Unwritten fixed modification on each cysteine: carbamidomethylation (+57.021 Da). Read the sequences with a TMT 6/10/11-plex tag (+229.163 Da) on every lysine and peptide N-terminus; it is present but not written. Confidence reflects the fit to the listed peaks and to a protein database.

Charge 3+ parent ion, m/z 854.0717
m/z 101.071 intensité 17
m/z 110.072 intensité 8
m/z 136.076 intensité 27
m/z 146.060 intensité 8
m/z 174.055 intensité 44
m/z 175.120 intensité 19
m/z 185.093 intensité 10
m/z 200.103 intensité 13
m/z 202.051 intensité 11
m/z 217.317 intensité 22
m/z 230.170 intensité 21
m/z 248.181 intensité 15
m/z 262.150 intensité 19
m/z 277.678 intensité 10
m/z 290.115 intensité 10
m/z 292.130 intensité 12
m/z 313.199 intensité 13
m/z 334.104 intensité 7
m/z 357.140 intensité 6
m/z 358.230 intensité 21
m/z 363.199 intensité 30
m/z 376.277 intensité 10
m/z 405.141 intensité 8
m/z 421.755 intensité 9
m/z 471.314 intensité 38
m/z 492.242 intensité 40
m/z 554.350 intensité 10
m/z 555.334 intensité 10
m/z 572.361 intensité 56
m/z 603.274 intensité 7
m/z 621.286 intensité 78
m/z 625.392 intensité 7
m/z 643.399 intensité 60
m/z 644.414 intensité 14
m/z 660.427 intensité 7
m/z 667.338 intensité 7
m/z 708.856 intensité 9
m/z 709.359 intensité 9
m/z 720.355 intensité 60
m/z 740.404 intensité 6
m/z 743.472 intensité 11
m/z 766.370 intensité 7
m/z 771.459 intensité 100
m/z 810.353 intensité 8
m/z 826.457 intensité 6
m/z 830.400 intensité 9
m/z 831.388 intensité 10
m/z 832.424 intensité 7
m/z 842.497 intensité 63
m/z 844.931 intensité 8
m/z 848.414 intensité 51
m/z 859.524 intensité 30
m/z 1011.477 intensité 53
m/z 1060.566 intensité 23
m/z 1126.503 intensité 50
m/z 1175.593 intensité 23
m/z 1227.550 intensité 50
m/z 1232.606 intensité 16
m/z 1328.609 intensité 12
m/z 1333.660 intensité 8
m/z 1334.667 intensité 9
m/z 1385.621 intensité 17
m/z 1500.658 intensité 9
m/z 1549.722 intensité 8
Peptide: QITAQAW(diox)DGTTDYQVEETSR - 90%
Molecular formula: C105[13C]4H167N28[15N]O42; Matched intensity: 78%; Bond coverage: 19 of 19; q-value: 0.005; From protein: 17S U2 SnRNP complex component HTATSF1 (Htatsf1, A6KSQ2); Measured neutral mass: 2559.193 Da; Order not fixed by the main ion series: none
Fragment annotation:
m/z 101.071 intensité 17 imm(Q)
m/z 110.072 intensité 8 none
m/z 136.076 intensité 27 imm(Y)
m/z 146.060 intensité 8 none
m/z 174.055 intensité 44 none
m/z 175.120 intensité 19 y1
m/z 185.093 intensité 10 none
m/z 200.103 intensité 13 int AQ
m/z 202.051 intensité 11 none
m/z 217.317 intensité 22 none
m/z 230.170 intensité 21 intact tag
m/z 248.181 intensité 15 none
m/z 262.150 intensité 19 y2
m/z 277.678 intensité 10 none
m/z 290.115 intensité 10 int AW(diox)
m/z 292.130 intensité 12 int YQ
m/z 313.199 intensité 13 none
m/z 334.104 intensité 7 int W(diox)D
m/z 357.140 intensité 6 none
m/z 358.230 intensité 21 b1
m/z 363.199 intensité 30 y3
m/z 376.277 intensité 10 none
m/z 405.141 intensité 8 int AW(diox)D
m/z 421.755 intensité 9 none
m/z 471.314 intensité 38 b2
m/z 492.242 intensité 40 y4
m/z 554.350 intensité 10 b3-H2O
m/z 555.334 intensité 10 b3-NH3
m/z 572.361 intensité 56 b3
m/z 603.274 intensité 7 y5-H2O
m/z 621.286 intensité 78 y5
m/z 625.392 intensité 7 b4-H2O
m/z 643.399 intensité 60 b4
m/z 644.414 intensité 14 none
m/z 660.427 intensité 7 none
m/z 667.338 intensité 7 none
m/z 708.856 intensité 9 none
m/z 709.359 intensité 9 none
m/z 720.355 intensité 60 y6
m/z 740.404 intensité 6 none
m/z 743.472 intensité 11 none
m/z 766.370 intensité 7 none
m/z 771.459 intensité 100 b5
m/z 810.353 intensité 8 none
m/z 826.457 intensité 6 none
m/z 830.400 intensité 9 y7-H2O
m/z 831.388 intensité 10 y7-NH3
m/z 832.424 intensité 7 none
m/z 842.497 intensité 63 b6
m/z 844.931 intensité 8 none
m/z 848.414 intensité 51 y7
m/z 859.524 intensité 30 none
m/z 1011.477 intensité 53 y8
m/z 1060.566 intensité 23 b7
m/z 1126.503 intensité 50 y9
m/z 1175.593 intensité 23 b8
m/z 1227.550 intensité 50 y10
m/z 1232.606 intensité 16 b9
m/z 1328.609 intensité 12 y11
m/z 1333.660 intensité 8 b10
m/z 1334.667 intensité 9 b10 isotope
m/z 1385.621 intensité 17 y12
m/z 1500.658 intensité 9 y13
m/z 1549.722 intensité 8 none

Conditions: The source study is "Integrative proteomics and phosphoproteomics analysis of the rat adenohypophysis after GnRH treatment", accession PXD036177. Sample from Rattus norvegicus. Recorded for this sample: material: adenohypophysis; multiplexed conditions: negative control and GnRH (gonadorelin) treated. Enzyme: trypsin. Setup: Q Exactive HF, HCD.